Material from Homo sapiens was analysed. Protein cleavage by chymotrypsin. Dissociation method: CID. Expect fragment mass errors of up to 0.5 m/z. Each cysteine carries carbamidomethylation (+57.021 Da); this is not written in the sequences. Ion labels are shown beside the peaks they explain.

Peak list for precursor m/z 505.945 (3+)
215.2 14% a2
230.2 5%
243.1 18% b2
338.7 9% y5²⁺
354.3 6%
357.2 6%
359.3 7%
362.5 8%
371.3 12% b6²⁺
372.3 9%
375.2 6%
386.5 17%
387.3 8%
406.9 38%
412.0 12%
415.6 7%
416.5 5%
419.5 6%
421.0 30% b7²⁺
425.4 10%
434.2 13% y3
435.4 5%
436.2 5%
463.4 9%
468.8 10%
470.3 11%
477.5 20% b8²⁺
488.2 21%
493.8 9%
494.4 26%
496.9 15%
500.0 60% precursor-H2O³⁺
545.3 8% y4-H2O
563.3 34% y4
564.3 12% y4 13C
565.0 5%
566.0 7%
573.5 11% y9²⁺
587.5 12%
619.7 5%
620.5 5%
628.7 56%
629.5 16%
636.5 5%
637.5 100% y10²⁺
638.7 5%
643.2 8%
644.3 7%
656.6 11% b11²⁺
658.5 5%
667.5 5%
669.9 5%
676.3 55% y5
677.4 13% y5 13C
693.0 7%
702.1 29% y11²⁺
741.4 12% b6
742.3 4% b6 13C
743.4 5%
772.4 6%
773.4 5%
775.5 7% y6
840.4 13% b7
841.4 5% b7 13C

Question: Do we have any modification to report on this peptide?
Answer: Negative.

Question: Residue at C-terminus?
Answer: That is tryptophan (W).

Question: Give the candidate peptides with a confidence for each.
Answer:
- LEQQNKVLETKW | 0.99

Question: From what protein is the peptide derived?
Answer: Keratin, type II cytoskeletal 75 (KRT75, O95678), residues 170 to 181 (not unique: other genes encoding it, 6).

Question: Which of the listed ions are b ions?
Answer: b2, b6, b7, b8 and b11.